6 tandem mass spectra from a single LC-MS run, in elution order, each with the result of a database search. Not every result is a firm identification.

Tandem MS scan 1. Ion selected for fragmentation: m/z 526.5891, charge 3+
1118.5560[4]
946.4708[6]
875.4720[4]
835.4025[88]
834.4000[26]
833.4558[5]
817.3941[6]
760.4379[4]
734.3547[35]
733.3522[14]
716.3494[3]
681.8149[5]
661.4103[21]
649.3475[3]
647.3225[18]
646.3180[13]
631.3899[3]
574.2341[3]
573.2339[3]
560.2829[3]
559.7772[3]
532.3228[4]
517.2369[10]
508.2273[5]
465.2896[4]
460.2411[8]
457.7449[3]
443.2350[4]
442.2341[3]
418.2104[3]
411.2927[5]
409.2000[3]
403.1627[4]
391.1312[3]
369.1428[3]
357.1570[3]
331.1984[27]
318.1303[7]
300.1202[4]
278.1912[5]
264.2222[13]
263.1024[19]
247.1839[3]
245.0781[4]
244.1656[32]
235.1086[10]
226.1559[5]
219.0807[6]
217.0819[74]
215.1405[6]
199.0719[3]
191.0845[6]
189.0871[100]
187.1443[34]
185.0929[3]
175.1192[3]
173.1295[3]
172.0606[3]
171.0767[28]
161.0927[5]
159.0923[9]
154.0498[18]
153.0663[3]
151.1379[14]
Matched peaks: 175.12 is y1; 532.32 is y4; 631.39 is y5; 760.44 is y6; 875.47 is y7; 1118.56 is y10; 559.78 is y10++; 681.81 is y12++; 215.14 is b2; 187.14 is a2; 560.28 is y10++ iso1
Matches:
1. TIDEGDADEVTKQR at M+1: 0.90
Theoretical neutral mass: 1575.7376 Da
Bond coverage: 7 of 13
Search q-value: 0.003
Source protein: Lysine-specific demethylase 3B (KDM3B, Q7LBC6)

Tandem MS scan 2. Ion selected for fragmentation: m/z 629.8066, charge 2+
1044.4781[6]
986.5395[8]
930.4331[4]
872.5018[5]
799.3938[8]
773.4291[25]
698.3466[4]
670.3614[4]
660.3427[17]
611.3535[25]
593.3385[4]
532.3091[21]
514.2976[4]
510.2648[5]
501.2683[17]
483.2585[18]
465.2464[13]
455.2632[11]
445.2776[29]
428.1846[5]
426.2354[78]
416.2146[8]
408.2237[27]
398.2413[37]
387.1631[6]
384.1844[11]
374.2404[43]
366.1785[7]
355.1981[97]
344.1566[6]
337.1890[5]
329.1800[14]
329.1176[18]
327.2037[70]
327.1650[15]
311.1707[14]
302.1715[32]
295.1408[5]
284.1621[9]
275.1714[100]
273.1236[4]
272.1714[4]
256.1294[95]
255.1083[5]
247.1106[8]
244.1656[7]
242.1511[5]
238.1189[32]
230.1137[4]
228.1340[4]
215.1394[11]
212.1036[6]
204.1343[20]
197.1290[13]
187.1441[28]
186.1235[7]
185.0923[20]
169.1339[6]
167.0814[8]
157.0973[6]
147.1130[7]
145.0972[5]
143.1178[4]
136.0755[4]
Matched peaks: 510.26 is y4; 698.35 is y6; 799.39 is y7; 930.43 is y8; 1044.48 is y9; 215.14 is b2; 329.18 is b3; 197.13 is b2-H2O; 311.17 is b3-H2O; 187.14 is a2
Matches:
1. TLNMTTSPEEK(+8.01): 0.65

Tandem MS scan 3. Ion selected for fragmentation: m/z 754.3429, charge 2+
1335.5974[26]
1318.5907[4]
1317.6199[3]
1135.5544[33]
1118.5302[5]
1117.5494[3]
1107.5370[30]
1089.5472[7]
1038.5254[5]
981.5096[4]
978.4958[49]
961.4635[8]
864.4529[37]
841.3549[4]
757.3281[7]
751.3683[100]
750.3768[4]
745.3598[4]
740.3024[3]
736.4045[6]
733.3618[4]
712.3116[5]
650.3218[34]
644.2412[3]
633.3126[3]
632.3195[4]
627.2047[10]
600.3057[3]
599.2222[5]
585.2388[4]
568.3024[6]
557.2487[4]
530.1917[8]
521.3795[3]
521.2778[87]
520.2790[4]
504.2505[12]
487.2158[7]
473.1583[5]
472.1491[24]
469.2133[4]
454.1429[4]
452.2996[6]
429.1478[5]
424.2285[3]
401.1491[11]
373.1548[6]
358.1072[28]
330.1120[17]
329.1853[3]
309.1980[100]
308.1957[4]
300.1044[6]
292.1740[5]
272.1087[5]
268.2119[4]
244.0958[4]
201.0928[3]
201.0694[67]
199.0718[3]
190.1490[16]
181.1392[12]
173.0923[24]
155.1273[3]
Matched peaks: 181.14 is y1; 309.20 is y2; 424.23 is y3; 521.28 is y4; 650.32 is y5; 751.37 is y6; 864.45 is y7; 978.50 is y8; 1107.54 is y9; 1335.60 is y10; 173.09 is b2; 401.15 is b3; 530.19 is b4; 644.24 is b5; 292.17 is y2-NH3; 504.25 is y4-NH3; 733.36 is y6-H2O; 961.46 is y8-NH3; 627.20 is b5-NH3; 373.15 is a3; 272.11 is internal AC[+125.0477]-CO; 300.10 is internal AC[+125.0477]; 329.19 is internal NLT; 330.11 is internal C[+125.0477]E-CO; 358.11 is internal C[+125.0477]E; 429.15 is internal AC[+125.0477]E; 454.14 is internal C[+125.0477]EN-H2O; 472.15 is internal C[+125.0477]EN; 585.24 is internal C[+125.0477]ENL
Matches:
1. TAC[+125.0477]ENLTEPDQR[+6.0201]: 0.90
Source protein: DNA topoisomerase 3-alpha (TOP3A, Q13472)

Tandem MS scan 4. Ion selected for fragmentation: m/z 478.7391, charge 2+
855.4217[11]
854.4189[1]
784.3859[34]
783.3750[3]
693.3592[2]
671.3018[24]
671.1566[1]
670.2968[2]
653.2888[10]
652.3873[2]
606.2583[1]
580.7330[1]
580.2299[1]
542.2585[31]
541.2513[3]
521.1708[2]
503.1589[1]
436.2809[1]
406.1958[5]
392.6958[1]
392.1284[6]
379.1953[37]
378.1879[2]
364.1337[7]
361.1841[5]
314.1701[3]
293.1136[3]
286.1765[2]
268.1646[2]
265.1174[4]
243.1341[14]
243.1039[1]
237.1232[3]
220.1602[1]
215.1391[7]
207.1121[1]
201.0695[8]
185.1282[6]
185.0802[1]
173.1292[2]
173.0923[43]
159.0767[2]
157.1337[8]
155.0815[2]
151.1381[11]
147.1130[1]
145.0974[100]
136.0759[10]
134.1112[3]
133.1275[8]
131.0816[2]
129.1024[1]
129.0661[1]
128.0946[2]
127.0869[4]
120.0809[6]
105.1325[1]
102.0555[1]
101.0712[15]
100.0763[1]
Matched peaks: 151.14 is y1; 379.20 is y2; 542.26 is y3; 671.30 is y4; 784.39 is y5; 392.70 is y5++; 855.42 is y6; 173.09 is b2; 286.18 is b3; 133.13 is y1-H2O; 134.11 is y1-NH3; 361.18 is y2-H2O; 653.29 is y4-H2O; 155.08 is b2-H2O; 268.16 is b3-H2O; 145.10 is a2; 157.13 is internal AL-CO; 185.13 is internal AL; 215.14 is internal LE-CO; 243.13 is internal LE; 265.12 is internal EY-CO; 293.11 is internal EY; 314.17 is internal ALE; 364.13 is internal YC[+125.0477]-CO; 392.13 is internal YC[+125.0477]; 406.20 is internal LEY; 503.16 is internal EYC[+125.0477]-H2O; 521.17 is internal EYC[+125.0477]; 102.06 is immonium E; 136.08 is immonium Y
Matches:
1. TALEYC[+125.0477]K[+4.0251]: 0.90
Source protein: Ribosome quality control complex subunit TCF25 (TCF25, Q9BQ70)

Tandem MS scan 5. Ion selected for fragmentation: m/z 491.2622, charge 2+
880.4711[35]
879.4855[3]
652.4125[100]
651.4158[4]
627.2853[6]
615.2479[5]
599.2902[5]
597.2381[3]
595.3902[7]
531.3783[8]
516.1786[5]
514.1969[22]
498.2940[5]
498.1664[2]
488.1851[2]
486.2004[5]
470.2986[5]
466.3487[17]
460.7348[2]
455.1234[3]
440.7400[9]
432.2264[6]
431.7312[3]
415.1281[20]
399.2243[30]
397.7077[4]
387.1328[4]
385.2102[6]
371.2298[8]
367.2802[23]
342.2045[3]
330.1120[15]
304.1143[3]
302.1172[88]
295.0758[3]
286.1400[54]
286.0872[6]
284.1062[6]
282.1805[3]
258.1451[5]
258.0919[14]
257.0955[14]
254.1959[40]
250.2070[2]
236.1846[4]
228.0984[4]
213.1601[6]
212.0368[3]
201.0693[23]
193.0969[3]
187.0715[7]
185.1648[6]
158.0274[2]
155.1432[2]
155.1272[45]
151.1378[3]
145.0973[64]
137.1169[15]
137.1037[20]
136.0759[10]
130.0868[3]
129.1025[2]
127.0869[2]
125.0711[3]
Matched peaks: 155.13 is y1; 254.20 is y2; 367.28 is y3; 466.35 is y4; 595.39 is y5; 652.41 is y6; 880.47 is y7; 440.74 is y7++; 330.11 is b2; 387.13 is b3; 516.18 is b4; 615.25 is b5; 137.12 is y1-H2O; 236.18 is y2-H2O; 431.73 is y7-H2O++; 432.23 is y7-NH3++; 498.17 is b4-H2O; 597.24 is b5-H2O; 302.12 is a2; 488.19 is a4; 185.16 is internal VI-CO; 187.07 is internal GE; 213.16 is internal VI; 258.09 is internal C[+125.0477]G-CO; 286.09 is internal C[+125.0477]G; 286.14 is internal GEV; 342.20 is internal EVI; 399.22 is internal GEVI; 415.13 is internal C[+125.0477]GE; 514.20 is internal C[+125.0477]GEV
Matches:
1. TC[+125.0477]GEVIVK[+8.0142]: 0.90
Source protein: Zinc finger protein 281 (ZNF281, Q9Y2X9)

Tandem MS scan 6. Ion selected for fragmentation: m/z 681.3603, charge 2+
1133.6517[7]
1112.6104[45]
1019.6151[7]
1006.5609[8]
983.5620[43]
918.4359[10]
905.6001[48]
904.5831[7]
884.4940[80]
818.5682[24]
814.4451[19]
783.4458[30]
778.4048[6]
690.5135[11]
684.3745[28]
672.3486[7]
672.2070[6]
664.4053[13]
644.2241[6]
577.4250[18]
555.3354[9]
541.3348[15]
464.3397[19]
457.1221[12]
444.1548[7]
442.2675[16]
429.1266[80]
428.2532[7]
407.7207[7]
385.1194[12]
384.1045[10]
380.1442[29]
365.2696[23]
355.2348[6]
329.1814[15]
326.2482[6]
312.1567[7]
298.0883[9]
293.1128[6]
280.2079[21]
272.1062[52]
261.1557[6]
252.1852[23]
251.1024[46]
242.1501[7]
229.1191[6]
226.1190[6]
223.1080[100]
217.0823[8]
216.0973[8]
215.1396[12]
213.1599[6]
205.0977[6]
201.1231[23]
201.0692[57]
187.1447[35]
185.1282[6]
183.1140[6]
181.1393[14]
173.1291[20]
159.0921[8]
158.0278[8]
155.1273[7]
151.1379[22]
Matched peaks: 151.14 is y1; 252.19 is y2; 365.27 is y3; 464.34 is y4; 577.43 is y5; 690.51 is y6; 818.57 is y8; 905.60 is y9; 1133.65 is y10; 457.12 is b2; 672.21 is b5; 280.21 is y5-H2O++; 201.07 is a1; 429.13 is a2; 672.35 is precursor-H2O++; 216.10 is internal SGA; 242.15 is internal GAI; 329.18 is internal SGAI; 355.23 is internal GAII; 444.15 is internal C[+125.0477]SGA
Matches:
1. C[+125.0477]C[+125.0477]SGAIIVLTK[+4.0251]: 0.90
Source protein: Pyruvate kinase PKM (PKM, P14618)

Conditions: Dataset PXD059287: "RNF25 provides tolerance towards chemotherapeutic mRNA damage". The sample was sourced from Homo sapiens. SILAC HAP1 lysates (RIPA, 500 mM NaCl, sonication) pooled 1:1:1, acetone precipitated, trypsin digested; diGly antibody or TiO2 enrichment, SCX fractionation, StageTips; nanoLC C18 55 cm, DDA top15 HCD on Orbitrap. Experimental condition: strain: HAP1; material: cells; dose: 5 µM; time: 4 hours; extract: diGly (ubiquitin remnant) peptide enrichment. The sample was digested using trypsin. Instrument and fragmentation method: Q Exactive Plus, HCD.